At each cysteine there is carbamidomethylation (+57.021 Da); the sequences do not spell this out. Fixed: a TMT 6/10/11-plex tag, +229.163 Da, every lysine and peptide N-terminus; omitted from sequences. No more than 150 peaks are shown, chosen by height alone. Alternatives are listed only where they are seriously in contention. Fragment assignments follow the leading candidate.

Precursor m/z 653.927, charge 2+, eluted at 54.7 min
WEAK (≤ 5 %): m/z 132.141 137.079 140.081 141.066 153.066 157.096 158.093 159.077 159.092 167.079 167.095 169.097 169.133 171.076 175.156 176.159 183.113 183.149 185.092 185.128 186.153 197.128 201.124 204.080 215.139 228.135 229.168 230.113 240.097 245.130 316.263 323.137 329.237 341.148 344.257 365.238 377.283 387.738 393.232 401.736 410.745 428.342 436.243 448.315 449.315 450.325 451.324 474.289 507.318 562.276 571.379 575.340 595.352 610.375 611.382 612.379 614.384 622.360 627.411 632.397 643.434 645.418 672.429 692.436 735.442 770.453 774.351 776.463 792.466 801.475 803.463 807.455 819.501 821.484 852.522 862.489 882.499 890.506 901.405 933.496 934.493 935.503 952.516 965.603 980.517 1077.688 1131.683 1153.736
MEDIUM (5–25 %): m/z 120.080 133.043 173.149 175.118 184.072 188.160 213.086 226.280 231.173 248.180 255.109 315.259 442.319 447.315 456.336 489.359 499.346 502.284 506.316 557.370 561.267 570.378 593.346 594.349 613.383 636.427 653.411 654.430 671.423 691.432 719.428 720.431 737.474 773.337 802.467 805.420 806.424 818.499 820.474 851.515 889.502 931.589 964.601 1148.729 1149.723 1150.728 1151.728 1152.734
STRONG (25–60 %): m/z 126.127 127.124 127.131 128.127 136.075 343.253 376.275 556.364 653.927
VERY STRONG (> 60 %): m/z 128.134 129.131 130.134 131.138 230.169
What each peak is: 376.275 y1 | 489.359 y2 | 636.427 y3 | 737.474 y4 | 851.515 y5 | 964.601 y6 | 343.253 b1 | 456.336 b2 | 570.378 b3 | 671.423 b4 | 818.499 b5 | 931.589 b6 | 474.289 y6-NH3++ | 801.475 b5-NH3 | 315.259 a1 | 428.342 a2 | 643.434 a4 | 645.418 precursor-NH3++ | 653.927 precursor++ | 120.080 imm(F) | 230.169 whole tag | 126.127 reporter | 127.124 reporter | 127.131 reporter | 128.127 reporter | 128.134 reporter | 129.131 reporter | 130.134 reporter | 131.138 reporter | 132.141 reporter isotope | 231.173 whole tag isotope | 316.263 a1 isotope | 344.257 b1 isotope | 571.379 b3 isotope | 654.430 precursor++ isotope | 672.429 b4 isotope | 819.501 b5 isotope | 852.522 y5 isotope | 965.603 y6 isotope
Top hit: IINTFLK
Estimated probability: 0.98
Elemental formula: C57[13C]8H109N11[15N]2O14
Intensity explained: 59%
Bond coverage: 6 of 6
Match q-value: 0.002
Protein: Dynein axonemal assembly factor 5 (DNAAF5, Q86Y56)

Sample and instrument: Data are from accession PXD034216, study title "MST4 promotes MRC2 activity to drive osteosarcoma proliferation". This one is from Homo sapiens. Conditions of this sample: strain: SaOS-2; material: osteosarcoma cells; tmt mix: MST4 overexpression and empty vector control, three replicates each. Enzyme: trypsin. The fragmentation method was HCD, and the measurements were made on Orbitrap Fusion.